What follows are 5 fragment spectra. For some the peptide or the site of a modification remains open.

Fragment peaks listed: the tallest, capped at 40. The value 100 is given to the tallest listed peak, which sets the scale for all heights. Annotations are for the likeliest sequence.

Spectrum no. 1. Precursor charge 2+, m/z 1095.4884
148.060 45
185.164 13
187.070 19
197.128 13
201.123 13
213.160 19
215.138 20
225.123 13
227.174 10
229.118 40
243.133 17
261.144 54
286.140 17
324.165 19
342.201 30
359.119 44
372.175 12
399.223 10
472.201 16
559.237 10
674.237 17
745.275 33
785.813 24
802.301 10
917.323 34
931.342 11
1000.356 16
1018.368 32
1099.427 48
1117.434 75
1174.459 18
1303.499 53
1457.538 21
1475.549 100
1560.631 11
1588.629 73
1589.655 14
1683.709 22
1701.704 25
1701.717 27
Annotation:
ion	m/z
y1 +E	148.060
y2 +L	261.144
b3 +SVH	324.165
b5 +C[+119.0041]Q	674.237
b6 +A	745.275
b7 +G	802.301
b8 +D	917.323
b9 +T	1018.368
b10 +V	1117.434
b11 +G	1174.459
b12 +E	1303.499
b14 +GD	1475.549
b15 +L	1588.629
b16 +L	1701.717
y2-H2O	243.133
y3-H2O	372.175
b9-H2O	1000.356
b10-H2O	1099.427
b14-H2O	1457.538
b15-H2O++	785.813
b16-H2O	1683.709
a15	1560.631
int(LV-CO)	185.164
int(GE)	187.070
int(TV)	201.123
int(LV)	213.160
int(LL)	227.174
int(DL)	229.118
int(VGE)	286.140
int(DLL)	342.201
int(GEGD)	359.119
int(GDLL)	399.223
Best candidate: SVHC[+119.0041]QAGDTVGEGDLLVELE
Reliability: uncertain
Lower-ranked matches: none close

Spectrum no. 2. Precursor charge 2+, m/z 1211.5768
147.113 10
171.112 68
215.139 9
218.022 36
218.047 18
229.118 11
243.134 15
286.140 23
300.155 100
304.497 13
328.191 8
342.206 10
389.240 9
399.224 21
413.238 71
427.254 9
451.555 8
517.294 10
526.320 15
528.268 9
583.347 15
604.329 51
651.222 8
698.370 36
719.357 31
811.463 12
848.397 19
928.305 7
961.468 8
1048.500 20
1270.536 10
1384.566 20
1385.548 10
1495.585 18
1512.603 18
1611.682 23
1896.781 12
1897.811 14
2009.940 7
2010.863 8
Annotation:
ion	m/z
y1 +K	147.113
y3 +IE	389.240
y4 +Q	517.294
y5 +S	604.329
y6 +D	719.357
y7 +E	848.397
y8 +L	961.468
y9 +S	1048.500
y10 +C[+119.0041]	1270.536
y11 +N	1384.566
y12 +Q	1512.603
y13 +V	1611.682
y17	2009.940
b2 +AV	171.112
b3 +E	300.155
b4 +L	413.238
b5 +L	526.320
b6 +G	583.347
b7 +D	698.370
b8 +I	811.463
y12-NH3	1495.585
int(EL-CO)	215.139
int(VE)	229.118
int(EL)	243.134
int(LGD)	286.140
int(LLGD)	399.224
Best candidate: AVELLGDIVQNC[+119.0041]SLEDSQIEK
Reliability: uncertain
Lower-ranked matches: none close

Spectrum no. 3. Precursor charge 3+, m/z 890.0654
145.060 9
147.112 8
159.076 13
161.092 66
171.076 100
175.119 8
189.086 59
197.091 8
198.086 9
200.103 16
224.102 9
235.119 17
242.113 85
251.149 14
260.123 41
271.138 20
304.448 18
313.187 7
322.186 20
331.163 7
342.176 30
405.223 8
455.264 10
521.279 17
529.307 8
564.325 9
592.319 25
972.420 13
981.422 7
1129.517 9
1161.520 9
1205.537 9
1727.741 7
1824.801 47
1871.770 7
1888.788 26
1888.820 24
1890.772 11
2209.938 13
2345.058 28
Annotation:
ion	m/z
y16	1888.788
b2 +TS	189.086
b3 +A	260.123
b4 +A	331.163
y16-NH3	1871.770
b2-H2O	171.076
b3-H2O	242.113
a2	161.092
int(SA)	159.076
int(AQ)	200.103
int(HP)	235.119
int(IH)	251.149
int(AAQ)	271.138
int(QAI)	313.187
int(AIH)	322.186
int(AAQA)	342.176
int(IHPG)	405.223
Best candidate: TSAAQAIHPGC[+71.0371]GFLSENMEFAELC[+71.0371]
Reliability: uncertain
Lower-ranked matches: none close

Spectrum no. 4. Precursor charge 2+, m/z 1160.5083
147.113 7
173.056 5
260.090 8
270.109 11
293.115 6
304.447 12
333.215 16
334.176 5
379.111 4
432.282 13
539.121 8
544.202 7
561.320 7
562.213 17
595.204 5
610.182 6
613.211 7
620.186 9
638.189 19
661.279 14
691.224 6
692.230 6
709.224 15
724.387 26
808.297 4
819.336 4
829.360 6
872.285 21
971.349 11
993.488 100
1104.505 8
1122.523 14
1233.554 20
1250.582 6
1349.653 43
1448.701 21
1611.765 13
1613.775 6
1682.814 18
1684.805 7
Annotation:
ion	m/z
y1 +K	147.113
y3 +SV	333.215
y4 +V	432.282
y5 +E	561.320
y6 +Y	724.387
y9 +PGD	993.488
y10 +E	1122.523
y11 +Q	1250.582
y12 +V	1349.653
y13 +V	1448.701
y14 +Y	1611.765
y15 +A	1682.814
b2 +DG	173.056
b3 +S	260.090
b5 +C[+119.0041]G	539.121
b6 +V	638.189
b7 +A	709.224
b8 +Y	872.285
b9 +V	971.349
y10-H2O	1104.505
y11-NH3	1233.554
b6-H2O	620.186
b7-H2O	691.224
int(PGD)	270.109
int(YE)	293.115
int(VAY)	334.176
int(C[+119.0041]GV)	379.111
int(PGDYE)	562.213
int(PGDYEV)	661.279
Best candidate: DGSC[+119.0041]GVAYVVQEPGDYEVSVK
Reliability: uncertain
Lower-ranked matches: none close

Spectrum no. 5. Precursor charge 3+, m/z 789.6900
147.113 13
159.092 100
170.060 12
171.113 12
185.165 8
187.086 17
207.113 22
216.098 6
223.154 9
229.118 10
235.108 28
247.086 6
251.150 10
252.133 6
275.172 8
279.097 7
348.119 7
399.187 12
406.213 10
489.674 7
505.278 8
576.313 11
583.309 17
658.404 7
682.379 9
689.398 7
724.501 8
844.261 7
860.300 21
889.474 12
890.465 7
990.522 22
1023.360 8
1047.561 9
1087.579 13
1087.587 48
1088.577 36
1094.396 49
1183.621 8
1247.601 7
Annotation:
ion	m/z
y1 +K	147.113
y3 +GA	275.172
y4 +M	406.213
y5 +V	505.278
y6 +A	576.313
y7 +I	689.398
y9 +AE	889.474
y10 +T	990.522
y11 +P	1087.579
b2 +HL	251.150
b7	860.300
b8 +Y	1023.360
b9 +A	1094.396
a2	223.154
int(AV)	171.113
int(YA-CO)	207.113
int(TN)	216.098
int(YA)	235.108
int(PTAE)	399.187
int(PTAEIA)	583.309
immonium W	159.092
Best candidate: HLC[+119.0041]GDTNYAWPTAEIAVMGAK
Reliability: outside chance
Lower-ranked matches: none close

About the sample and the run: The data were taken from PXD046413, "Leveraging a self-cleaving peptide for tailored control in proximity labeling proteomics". The sample was taken from Homo sapiens. The protein sample was treated with trypsin for digestion. Run on Q Exactive HF. Fragments with a clear isotope pattern were recalculated as singly charged ions.